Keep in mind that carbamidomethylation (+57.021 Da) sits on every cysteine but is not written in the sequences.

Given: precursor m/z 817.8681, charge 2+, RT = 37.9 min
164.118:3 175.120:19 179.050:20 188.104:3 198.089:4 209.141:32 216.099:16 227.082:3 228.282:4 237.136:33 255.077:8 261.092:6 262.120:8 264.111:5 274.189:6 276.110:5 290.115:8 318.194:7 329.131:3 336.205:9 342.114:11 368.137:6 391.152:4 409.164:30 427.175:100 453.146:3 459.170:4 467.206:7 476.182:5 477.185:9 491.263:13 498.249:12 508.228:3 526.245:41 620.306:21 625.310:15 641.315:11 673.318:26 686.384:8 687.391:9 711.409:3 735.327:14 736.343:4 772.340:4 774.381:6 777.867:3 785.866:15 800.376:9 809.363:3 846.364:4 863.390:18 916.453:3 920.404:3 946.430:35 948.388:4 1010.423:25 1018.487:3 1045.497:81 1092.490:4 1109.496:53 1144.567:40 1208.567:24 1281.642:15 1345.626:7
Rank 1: SW[Oxidation]HVVM[Oxidation]QDESTQR, 0.75
Neutral mass: 1633.722 Da
Annotated peaks:
175.120 → y1
209.141 → internal HV-CO
237.136 → internal HV
262.120 → a2
290.115 → b2
336.205 → internal HVV
409.164 → b3-H2O
427.175 → b3
491.263 → y4
498.249 → a4
508.228 → b8^2
526.245 → b4
620.306 → y5
625.310 → b5
641.315 → y11-CH4SO^2
673.318 → y11^2
735.327 → y6
772.340 → b6
785.866 → precursor-CH4SO^2
809.363 → precursor-NH3^2
846.364 → y7-NH3
863.390 → y7
946.430 → y8-CH4SO
1010.423 → y8
1045.497 → y9-CH4SO
1109.496 → y9
1144.567 → y10-CH4SO
1208.567 → y10
1345.626 → y11

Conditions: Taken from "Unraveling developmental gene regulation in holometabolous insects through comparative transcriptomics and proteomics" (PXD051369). Derived from Bombyx mori. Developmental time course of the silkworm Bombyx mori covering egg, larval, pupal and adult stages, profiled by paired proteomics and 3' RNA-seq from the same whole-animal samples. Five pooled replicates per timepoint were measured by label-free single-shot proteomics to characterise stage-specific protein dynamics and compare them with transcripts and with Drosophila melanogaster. Protein digestion was performed with trypsin. Mass spectrometer: Orbitrap Exploris 480. Fragmentation method: HCD.